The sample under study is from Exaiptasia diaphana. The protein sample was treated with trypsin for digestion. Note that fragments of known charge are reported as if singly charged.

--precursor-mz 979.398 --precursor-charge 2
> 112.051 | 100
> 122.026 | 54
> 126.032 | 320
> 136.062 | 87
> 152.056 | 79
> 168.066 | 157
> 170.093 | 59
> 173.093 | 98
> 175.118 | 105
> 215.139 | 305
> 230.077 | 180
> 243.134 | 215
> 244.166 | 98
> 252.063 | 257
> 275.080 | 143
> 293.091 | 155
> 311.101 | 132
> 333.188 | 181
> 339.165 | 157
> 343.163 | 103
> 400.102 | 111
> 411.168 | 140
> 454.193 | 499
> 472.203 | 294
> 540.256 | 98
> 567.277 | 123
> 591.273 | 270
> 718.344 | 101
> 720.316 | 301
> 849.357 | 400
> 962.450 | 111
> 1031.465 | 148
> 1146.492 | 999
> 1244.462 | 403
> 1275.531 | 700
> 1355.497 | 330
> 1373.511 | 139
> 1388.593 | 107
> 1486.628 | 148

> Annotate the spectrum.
{"175.12": "y1 +R", "333.19": "y3 +SA", "591.27": "y5 +EE", "720.32": "y6 +E", "849.36": "y7 +E", "962.45": "y8 +L", "1244.46": "y10 +DS[Phospho]", "1373.51": "y11 +E", "243.13": "b2 +EI", "472.20": "b4 +ND", "1031.47": "y9-H3PO4", "1146.49": "y10-H3PO4", "1275.53": "y11-H3PO4", "1355.50": "y11-H2O", "339.17": "b3-H2O", "454.19": "b4-H2O", "567.28": "b5-H2O", "215.14": "a2", "230.08": "internal ND", "343.16": "internal IND"}

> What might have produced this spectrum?
EINDLEDS[Phospho]LEEEESAR
Assignment confidence: 0.99

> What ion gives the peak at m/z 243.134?
The annotation at m/z 243.134 is b2, which stands for the first 2 residues (EI), charge 1+.

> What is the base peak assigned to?
The peak at m/z 1146.492 comes from y10-H3PO4, that is, the last 10 residues (DSLEEEESAR), charge 1+ after loss of phosphoric acid.

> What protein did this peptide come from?
Uncharacterized protein (A0A913XA20), residues 947 to 962.

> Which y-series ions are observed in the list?
y1, y3, y5, y6, y7, y8, y10 and y11.